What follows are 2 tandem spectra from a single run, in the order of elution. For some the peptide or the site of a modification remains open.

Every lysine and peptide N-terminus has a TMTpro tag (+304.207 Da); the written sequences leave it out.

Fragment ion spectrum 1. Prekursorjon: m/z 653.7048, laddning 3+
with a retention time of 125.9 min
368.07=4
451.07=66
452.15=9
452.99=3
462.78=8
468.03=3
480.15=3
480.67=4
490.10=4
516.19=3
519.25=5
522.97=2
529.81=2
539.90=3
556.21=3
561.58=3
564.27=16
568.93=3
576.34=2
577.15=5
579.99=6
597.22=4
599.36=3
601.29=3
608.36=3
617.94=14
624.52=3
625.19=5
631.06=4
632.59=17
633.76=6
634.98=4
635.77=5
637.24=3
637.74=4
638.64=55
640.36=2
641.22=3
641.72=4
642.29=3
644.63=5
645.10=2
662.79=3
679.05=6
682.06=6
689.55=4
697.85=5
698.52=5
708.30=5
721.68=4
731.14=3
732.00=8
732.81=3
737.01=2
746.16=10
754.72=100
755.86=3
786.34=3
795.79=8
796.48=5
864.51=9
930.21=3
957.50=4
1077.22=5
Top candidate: TYINQLNDQ(deam)IK
Chance of being right: 60%
Runners-up: TYINQLN(deam)DQIK (25%)
Fragment matches, assuming the first: 451.07 is y1, 564.27 is y2, 462.78 is b5++, 754.72 is b10++, 746.16 is b10-H2O++ or b10-NH3++, 452.15 is y1 isotope

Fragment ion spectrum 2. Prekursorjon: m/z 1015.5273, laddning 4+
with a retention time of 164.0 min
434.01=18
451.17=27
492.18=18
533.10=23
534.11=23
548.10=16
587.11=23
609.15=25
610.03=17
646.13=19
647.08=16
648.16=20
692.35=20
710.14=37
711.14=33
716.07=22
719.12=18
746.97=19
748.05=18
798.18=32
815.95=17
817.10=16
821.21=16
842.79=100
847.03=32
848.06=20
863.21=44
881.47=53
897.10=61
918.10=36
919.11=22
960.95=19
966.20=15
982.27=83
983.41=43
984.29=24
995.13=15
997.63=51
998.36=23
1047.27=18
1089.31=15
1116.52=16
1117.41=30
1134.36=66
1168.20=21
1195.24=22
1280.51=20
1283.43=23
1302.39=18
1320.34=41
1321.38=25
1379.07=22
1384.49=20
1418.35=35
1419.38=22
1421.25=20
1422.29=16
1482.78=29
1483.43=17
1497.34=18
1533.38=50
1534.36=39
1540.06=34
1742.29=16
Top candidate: no peptide assigned

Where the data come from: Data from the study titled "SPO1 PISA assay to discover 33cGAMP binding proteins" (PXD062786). Species of origin: Bacillus phage SPO1. Conditions of this sample: material: phage-infected cell lysate; extract: soluble protein after heat treatment (PISA); multiplexed conditions: buffer control, 3′3′-cGAMP 200 µM, 3′3′-cGG 200 µM; heat gradient 48–58 °C. Proteolytic enzyme: trypsin. Fragmentation by CID; spectra measured on Orbitrap Eclipse. Low-resolution MS/MS; allow 0.5 m/z on fragment masses.